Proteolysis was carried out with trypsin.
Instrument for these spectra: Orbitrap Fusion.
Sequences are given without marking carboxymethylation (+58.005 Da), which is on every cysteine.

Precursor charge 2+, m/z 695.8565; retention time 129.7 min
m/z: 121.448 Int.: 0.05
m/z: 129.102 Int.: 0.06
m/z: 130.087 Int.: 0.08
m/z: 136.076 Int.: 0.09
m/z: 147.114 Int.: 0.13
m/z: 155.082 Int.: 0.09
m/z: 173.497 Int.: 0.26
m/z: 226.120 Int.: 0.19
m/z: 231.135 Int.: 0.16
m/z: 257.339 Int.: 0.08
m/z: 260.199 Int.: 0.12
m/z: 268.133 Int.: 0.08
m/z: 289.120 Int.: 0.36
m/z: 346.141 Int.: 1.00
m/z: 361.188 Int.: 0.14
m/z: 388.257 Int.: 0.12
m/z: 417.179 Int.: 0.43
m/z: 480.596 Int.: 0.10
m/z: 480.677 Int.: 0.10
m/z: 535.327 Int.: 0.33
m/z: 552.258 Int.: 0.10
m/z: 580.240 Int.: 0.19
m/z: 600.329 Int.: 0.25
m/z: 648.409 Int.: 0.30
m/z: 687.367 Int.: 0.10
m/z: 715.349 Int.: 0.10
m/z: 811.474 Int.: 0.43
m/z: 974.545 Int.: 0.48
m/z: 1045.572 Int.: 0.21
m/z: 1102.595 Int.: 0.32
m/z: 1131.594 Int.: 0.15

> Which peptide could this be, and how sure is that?
(+27.99)-YPGAYYIFQIK (90%)

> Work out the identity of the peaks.
129.102 = y1-H2O+ | 130.087 = y1-NH3+ | 136.076 = imm(Y) | 147.114 = y1+ | 155.082 = internal-PG | 226.120 = internal-PGA | 260.199 = y2+ | 289.120 = b2+ | 346.141 = b3+ | 388.257 = y3+ | 417.179 = b4+ | 535.327 = y4+ | 580.240 = b5+ | 600.329 = y10++ | 648.409 = y5+ | 811.474 = y6+ | 974.545 = y7+ | 1045.572 = y8+ | 1102.595 = y9+